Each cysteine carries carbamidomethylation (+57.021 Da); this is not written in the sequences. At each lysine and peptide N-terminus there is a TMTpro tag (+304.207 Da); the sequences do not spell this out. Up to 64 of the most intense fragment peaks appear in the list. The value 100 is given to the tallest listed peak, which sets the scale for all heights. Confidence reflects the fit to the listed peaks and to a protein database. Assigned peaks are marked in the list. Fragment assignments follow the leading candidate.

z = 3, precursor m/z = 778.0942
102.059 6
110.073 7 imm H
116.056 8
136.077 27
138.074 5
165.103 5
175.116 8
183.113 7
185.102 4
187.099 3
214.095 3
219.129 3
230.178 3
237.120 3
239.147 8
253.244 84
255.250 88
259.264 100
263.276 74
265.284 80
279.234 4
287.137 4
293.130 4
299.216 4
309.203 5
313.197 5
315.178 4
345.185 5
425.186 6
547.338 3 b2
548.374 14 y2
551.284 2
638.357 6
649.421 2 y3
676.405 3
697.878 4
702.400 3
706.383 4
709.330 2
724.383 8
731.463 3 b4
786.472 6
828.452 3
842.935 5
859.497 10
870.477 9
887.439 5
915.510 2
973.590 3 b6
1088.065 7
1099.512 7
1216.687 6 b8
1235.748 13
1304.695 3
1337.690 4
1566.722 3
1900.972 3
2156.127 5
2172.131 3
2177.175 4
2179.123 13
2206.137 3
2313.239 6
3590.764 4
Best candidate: LEALELNECVAHTPK [90%]
Theoretical neutral mass: 2331.2754 Da
Error: -6.3 ppm
Explained intensity: 5%
Cleavages seen: 6 of 14
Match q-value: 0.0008
Protein's organism: Cricetulus griseus
Neutral mass: 2331.261 Da
Order not shown by the fragments: L1-E2, A3-L4, E5-L6, N7-E8, C9-H12, P14-K15

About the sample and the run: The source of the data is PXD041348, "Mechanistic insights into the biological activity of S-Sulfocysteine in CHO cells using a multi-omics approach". The sample material stems from Cricetulus griseus. Sample details: run type: fraction series; strain: CHO-K1 GS; material: cells; extract: tryptic peptides, high pH reversed-phase fraction; fraction: fraction 2. The proteins had been digested by trypsin. The instrument in this experiment was timsTOF Pro.